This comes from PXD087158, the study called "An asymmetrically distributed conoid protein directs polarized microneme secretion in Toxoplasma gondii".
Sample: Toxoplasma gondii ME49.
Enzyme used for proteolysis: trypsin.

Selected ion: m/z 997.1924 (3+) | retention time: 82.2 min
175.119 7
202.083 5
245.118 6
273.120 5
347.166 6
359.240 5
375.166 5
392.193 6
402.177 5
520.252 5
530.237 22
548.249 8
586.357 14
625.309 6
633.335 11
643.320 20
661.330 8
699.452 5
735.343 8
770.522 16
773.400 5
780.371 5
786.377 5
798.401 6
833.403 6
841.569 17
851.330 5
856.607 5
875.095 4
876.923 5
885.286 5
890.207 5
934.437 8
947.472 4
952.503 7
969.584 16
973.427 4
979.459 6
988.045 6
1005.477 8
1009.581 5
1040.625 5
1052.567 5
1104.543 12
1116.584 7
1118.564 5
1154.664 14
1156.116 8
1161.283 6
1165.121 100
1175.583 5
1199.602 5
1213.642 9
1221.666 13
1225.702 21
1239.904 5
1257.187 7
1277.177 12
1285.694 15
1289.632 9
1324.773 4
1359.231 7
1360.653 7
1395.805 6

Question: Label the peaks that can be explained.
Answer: y1 175.119, b3 202.083, b4 273.120, y3 359.240, b5-H2O 402.177, a7 520.252, b7-H2O 530.237, b7 548.249, a8 633.335, b8-H2O 643.320, b8 661.330, y7 699.452, b19++ 833.403, y20++ 952.503, y10 969.584, y11 1040.625, y22++ 1052.567, y12 1154.664, y25-H2O++ 1156.116, y25++ 1165.121, y26++ 1221.666, y13 1225.702, y27++ 1257.187, y28-NH3++ 1277.177, y28++ 1285.694, y14 1324.773, y29++ 1359.231, y15 1395.805

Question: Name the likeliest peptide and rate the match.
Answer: GSGAFGAIPGASLHGDQAAVANAQAALGAVLAR (prob. 99%)

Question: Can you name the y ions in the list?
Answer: y1, y3, y7, y10, y11, y12, y13, y14, y15, y20, y22, y25, y26, y27, y28 and y29.